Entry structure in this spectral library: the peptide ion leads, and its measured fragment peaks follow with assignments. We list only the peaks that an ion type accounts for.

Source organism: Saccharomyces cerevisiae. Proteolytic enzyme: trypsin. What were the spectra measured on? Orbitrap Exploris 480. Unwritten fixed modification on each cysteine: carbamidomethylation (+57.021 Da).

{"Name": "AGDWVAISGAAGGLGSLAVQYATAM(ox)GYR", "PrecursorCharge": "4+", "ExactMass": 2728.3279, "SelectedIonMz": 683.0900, "ms2": [
  {"mz": 129.066, "intensity": 190, "assignment": "b2"},
  {"mz": 136.076, "intensity": 777, "assignment": "imm(Y)"},
  {"mz": 159.092, "intensity": 354, "assignment": "imm(W)"},
  {"mz": 175.120, "intensity": 168, "assignment": "y1"},
  {"mz": 244.094, "intensity": 212, "assignment": "b3"},
  {"mz": 286.158, "intensity": 212, "assignment": "int(WV)"},
  {"mz": 329.184, "intensity": 345, "assignment": "int(AISG)"},
  {"mz": 395.204, "intensity": 223, "assignment": "y3"},
  {"mz": 402.180, "intensity": 341, "assignment": "a4"},
  {"mz": 430.175, "intensity": 223, "assignment": "b4"},
  {"mz": 529.241, "intensity": 313, "assignment": "b5"},
  {"mz": 542.237, "intensity": 260, "assignment": "y4"},
  {"mz": 600.279, "intensity": 480, "assignment": "b6"},
  {"mz": 613.275, "intensity": 304, "assignment": "y5"},
  {"mz": 650.325, "intensity": 317, "assignment": "y6-CH4SO"},
  {"mz": 713.359, "intensity": 241, "assignment": "b7"},
  {"mz": 714.322, "intensity": 781, "assignment": "y6"},
  {"mz": 715.342, "intensity": 207, "assignment": "y13-NH3 2+"},
  {"mz": 721.362, "intensity": 393, "assignment": "y7-CH4SO"},
  {"mz": 767.343, "intensity": 166, "assignment": "y7-H2O"},
  {"mz": 785.362, "intensity": 643, "assignment": "y7"},
  {"mz": 857.410, "intensity": 257, "assignment": "b9"},
  {"mz": 884.431, "intensity": 560, "assignment": "y8-CH4SO"},
  {"mz": 928.458, "intensity": 281, "assignment": "b10"},
  {"mz": 948.420, "intensity": 999, "assignment": "y8"},
  {"mz": 1058.467, "intensity": 221, "assignment": "y9-H2O"},
  {"mz": 1076.485, "intensity": 761, "assignment": "y9"},
  {"mz": 1246.581, "intensity": 281, "assignment": "y11"}
]}
How sure: 0.99

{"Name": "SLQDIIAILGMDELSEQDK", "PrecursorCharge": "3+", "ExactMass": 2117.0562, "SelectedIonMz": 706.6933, "ms2": [
  {"mz": 101.071, "intensity": 85, "assignment": "imm(Q)"},
  {"mz": 104.053, "intensity": 253, "assignment": "imm(M)"},
  {"mz": 129.102, "intensity": 99, "assignment": "y1-H2O"},
  {"mz": 147.113, "intensity": 100, "assignment": "y1"},
  {"mz": 173.128, "intensity": 474, "assignment": "a2"},
  {"mz": 201.124, "intensity": 255, "assignment": "b2"},
  {"mz": 244.093, "intensity": 163, "assignment": "int(QD)"},
  {"mz": 245.078, "intensity": 103, "assignment": "int(DE)"},
  {"mz": 262.140, "intensity": 89, "assignment": "y2"},
  {"mz": 298.214, "intensity": 82, "assignment": "int(IIA)"},
  {"mz": 304.098, "intensity": 101, "assignment": "int(GMD)"},
  {"mz": 329.181, "intensity": 95, "assignment": "b3"},
  {"mz": 342.203, "intensity": 91, "assignment": "int(DII)"},
  {"mz": 357.178, "intensity": 137, "assignment": "int(LQD)"},
  {"mz": 373.175, "intensity": 109, "assignment": "y3-NH3"},
  {"mz": 390.200, "intensity": 152, "assignment": "y3"},
  {"mz": 413.239, "intensity": 175, "assignment": "int(DIIA)"},
  {"mz": 444.208, "intensity": 225, "assignment": "b4"},
  {"mz": 501.230, "intensity": 115, "assignment": "y4-H2O"},
  {"mz": 519.243, "intensity": 171, "assignment": "y4"},
  {"mz": 529.299, "intensity": 85, "assignment": "a5"},
  {"mz": 539.284, "intensity": 137, "assignment": "b5-H2O"},
  {"mz": 557.292, "intensity": 307, "assignment": "b5"},
  {"mz": 606.274, "intensity": 779, "assignment": "y5"},
  {"mz": 652.368, "intensity": 85, "assignment": "b6-H2O"},
  {"mz": 670.375, "intensity": 206, "assignment": "b6"},
  {"mz": 719.359, "intensity": 415, "assignment": "y6"},
  {"mz": 723.408, "intensity": 193, "assignment": "b7-H2O"},
  {"mz": 741.418, "intensity": 554, "assignment": "b7"},
  {"mz": 848.396, "intensity": 200, "assignment": "y7"},
  {"mz": 854.495, "intensity": 127, "assignment": "b8"},
  {"mz": 963.428, "intensity": 616, "assignment": "y8"},
  {"mz": 1094.465, "intensity": 232, "assignment": "y9"},
  {"mz": 1133.470, "intensity": 86, "assignment": "y10-H2O"},
  {"mz": 1151.489, "intensity": 999, "assignment": "y10"},
  {"mz": 1264.574, "intensity": 270, "assignment": "y11"}
]}
How sure: 0.99

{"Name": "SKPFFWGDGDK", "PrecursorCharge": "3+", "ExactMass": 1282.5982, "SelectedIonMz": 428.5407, "ms2": [
  {"mz": 120.081, "intensity": 696, "assignment": "imm(F)"},
  {"mz": 129.102, "intensity": 734, "assignment": "y1-H2O"},
  {"mz": 130.085, "intensity": 129, "assignment": "y1-NH3"},
  {"mz": 147.113, "intensity": 206, "assignment": "y1"},
  {"mz": 159.092, "intensity": 999, "assignment": "imm(W)"},
  {"mz": 173.056, "intensity": 47, "assignment": "int(GD)"},
  {"mz": 198.123, "intensity": 59, "assignment": "b2-H2O"},
  {"mz": 216.134, "intensity": 105, "assignment": "b2"},
  {"mz": 217.134, "intensity": 274, "assignment": "int(PF-CO)"},
  {"mz": 245.129, "intensity": 310, "assignment": "int(PF)"},
  {"mz": 262.142, "intensity": 106, "assignment": "y2"},
  {"mz": 319.161, "intensity": 430, "assignment": "y3"},
  {"mz": 330.634, "intensity": 144, "assignment": "y6-NH3 2+"},
  {"mz": 334.156, "intensity": 53, "assignment": "int(FW)"},
  {"mz": 345.106, "intensity": 60, "assignment": "int(GDGD)"},
  {"mz": 392.197, "intensity": 203, "assignment": "int(PFF)"},
  {"mz": 434.188, "intensity": 240, "assignment": "y4"},
  {"mz": 443.231, "intensity": 63, "assignment": "b4-NH3"},
  {"mz": 460.254, "intensity": 53, "assignment": "b4"},
  {"mz": 473.197, "intensity": 75, "assignment": "y5-H2O"},
  {"mz": 491.209, "intensity": 796, "assignment": "y5"},
  {"mz": 520.290, "intensity": 54, "assignment": "int(KPFF)"},
  {"mz": 590.295, "intensity": 73, "assignment": "b5-NH3"},
  {"mz": 607.322, "intensity": 55, "assignment": "b5"},
  {"mz": 677.287, "intensity": 268, "assignment": "y6"},
  {"mz": 824.353, "intensity": 64, "assignment": "y7"}
]}
How sure: 0.99

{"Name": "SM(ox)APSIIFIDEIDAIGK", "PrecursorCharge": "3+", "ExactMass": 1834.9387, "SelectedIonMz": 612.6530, "ms2": [
  {"mz": 120.081, "intensity": 999, "assignment": "imm(F)"},
  {"mz": 129.102, "intensity": 143, "assignment": "y1-H2O"},
  {"mz": 147.113, "intensity": 60, "assignment": "y1"},
  {"mz": 186.125, "intensity": 59, "assignment": "y2-H2O"},
  {"mz": 204.134, "intensity": 230, "assignment": "y2"},
  {"mz": 229.118, "intensity": 77, "assignment": "int(ID)"},
  {"mz": 235.075, "intensity": 123, "assignment": "b2"},
  {"mz": 245.077, "intensity": 89, "assignment": "int(DE)"},
  {"mz": 298.176, "intensity": 68, "assignment": "int(PSI)"},
  {"mz": 300.156, "intensity": 87, "assignment": "int(IDA)"},
  {"mz": 306.112, "intensity": 142, "assignment": "b3"},
  {"mz": 317.219, "intensity": 131, "assignment": "y3"},
  {"mz": 358.161, "intensity": 88, "assignment": "int(IDE)"},
  {"mz": 376.187, "intensity": 62, "assignment": "int(FID)"},
  {"mz": 388.257, "intensity": 126, "assignment": "y4"},
  {"mz": 411.260, "intensity": 64, "assignment": "int(PSII)"},
  {"mz": 472.186, "intensity": 70, "assignment": "b5-H2O"},
  {"mz": 473.189, "intensity": 92, "assignment": "int(DEID)"},
  {"mz": 490.198, "intensity": 61, "assignment": "b5"},
  {"mz": 503.282, "intensity": 174, "assignment": "y5"},
  {"mz": 575.288, "intensity": 80, "assignment": "a6"},
  {"mz": 585.270, "intensity": 242, "assignment": "b6-H2O"},
  {"mz": 603.282, "intensity": 323, "assignment": "b6"},
  {"mz": 616.368, "intensity": 166, "assignment": "y6"},
  {"mz": 652.367, "intensity": 58, "assignment": "b7-CH4SO"},
  {"mz": 688.373, "intensity": 56, "assignment": "a7"},
  {"mz": 698.355, "intensity": 112, "assignment": "b7-H2O"},
  {"mz": 716.365, "intensity": 278, "assignment": "b7"},
  {"mz": 745.410, "intensity": 173, "assignment": "y7"},
  {"mz": 860.435, "intensity": 576, "assignment": "y8"},
  {"mz": 863.433, "intensity": 102, "assignment": "b8"},
  {"mz": 973.524, "intensity": 208, "assignment": "y9"},
  {"mz": 1120.587, "intensity": 138, "assignment": "y10"}
]}
How sure: 0.99

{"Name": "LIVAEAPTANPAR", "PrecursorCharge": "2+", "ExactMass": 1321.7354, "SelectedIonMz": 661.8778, "ms2": [
  {"mz": 143.118, "intensity": 37, "assignment": "int(VA-CO)"},
  {"mz": 171.113, "intensity": 112, "assignment": "int(VA)"},
  {"mz": 175.119, "intensity": 38, "assignment": "y1"},
  {"mz": 199.180, "intensity": 404, "assignment": "a2"},
  {"mz": 201.088, "intensity": 44, "assignment": "int(AE)"},
  {"mz": 213.160, "intensity": 34, "assignment": "int(IV)"},
  {"mz": 227.175, "intensity": 430, "assignment": "b2"},
  {"mz": 272.125, "intensity": 67, "assignment": "int(AEA)"},
  {"mz": 284.197, "intensity": 41, "assignment": "int(IVA)"},
  {"mz": 300.156, "intensity": 90, "assignment": "int(VAE)"},
  {"mz": 326.182, "intensity": 29, "assignment": "y3-NH3"},
  {"mz": 326.244, "intensity": 135, "assignment": "b3"},
  {"mz": 343.209, "intensity": 53, "assignment": "y3"},
  {"mz": 363.696, "intensity": 70, "assignment": "y7 2+"},
  {"mz": 371.194, "intensity": 60, "assignment": "int(VAEA)"},
  {"mz": 397.283, "intensity": 41, "assignment": "b4"},
  {"mz": 413.240, "intensity": 38, "assignment": "int(IVAE)"},
  {"mz": 457.252, "intensity": 25, "assignment": "y4"},
  {"mz": 526.328, "intensity": 30, "assignment": "b5"},
  {"mz": 528.287, "intensity": 30, "assignment": "y5"},
  {"mz": 629.340, "intensity": 39, "assignment": "y6"},
  {"mz": 708.376, "intensity": 23, "assignment": "y7-H2O"},
  {"mz": 709.362, "intensity": 32, "assignment": "y7-NH3"},
  {"mz": 726.389, "intensity": 999, "assignment": "y7"},
  {"mz": 797.426, "intensity": 471, "assignment": "y8"},
  {"mz": 908.462, "intensity": 26, "assignment": "y9-H2O"},
  {"mz": 926.466, "intensity": 378, "assignment": "y9"},
  {"mz": 997.507, "intensity": 505, "assignment": "y10"},
  {"mz": 1096.573, "intensity": 476, "assignment": "y11"}
]}
How sure: 0.99